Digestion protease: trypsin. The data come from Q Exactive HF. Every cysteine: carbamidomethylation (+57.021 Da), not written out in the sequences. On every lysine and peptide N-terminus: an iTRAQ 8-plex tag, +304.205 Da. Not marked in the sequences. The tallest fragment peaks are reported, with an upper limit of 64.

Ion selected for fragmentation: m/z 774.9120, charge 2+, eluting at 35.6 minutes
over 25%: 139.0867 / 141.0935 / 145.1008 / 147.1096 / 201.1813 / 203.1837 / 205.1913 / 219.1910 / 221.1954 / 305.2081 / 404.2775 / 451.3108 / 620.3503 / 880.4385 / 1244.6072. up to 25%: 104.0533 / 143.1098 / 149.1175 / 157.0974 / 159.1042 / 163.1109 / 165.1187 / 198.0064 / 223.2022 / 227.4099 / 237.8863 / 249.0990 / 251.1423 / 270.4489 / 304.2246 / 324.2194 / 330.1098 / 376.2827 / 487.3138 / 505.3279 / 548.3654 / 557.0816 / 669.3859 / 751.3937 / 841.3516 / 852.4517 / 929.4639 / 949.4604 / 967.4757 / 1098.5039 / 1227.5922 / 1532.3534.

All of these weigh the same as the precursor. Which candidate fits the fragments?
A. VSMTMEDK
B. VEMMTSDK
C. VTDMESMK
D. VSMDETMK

VTDMESMK, labeled C. Matched fragment ions of the b and y series: 3 for A, 3 for B, 10 for C and 4 for D.

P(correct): 0.99
What each peak is: 104.0533 Imm-M | 305.2081 intact tag | 376.2827 a1 | 404.2775 b1 | 451.3108 y1 | 487.3138 b2-H2O | 505.3279 b2 | 620.3503 b3 | 669.3859 y3 | 751.3937 b4 | 880.4385 b5 | 929.4639 y5 | 949.4604 b6-H2O | 967.4757 b6 | 1098.5039 b7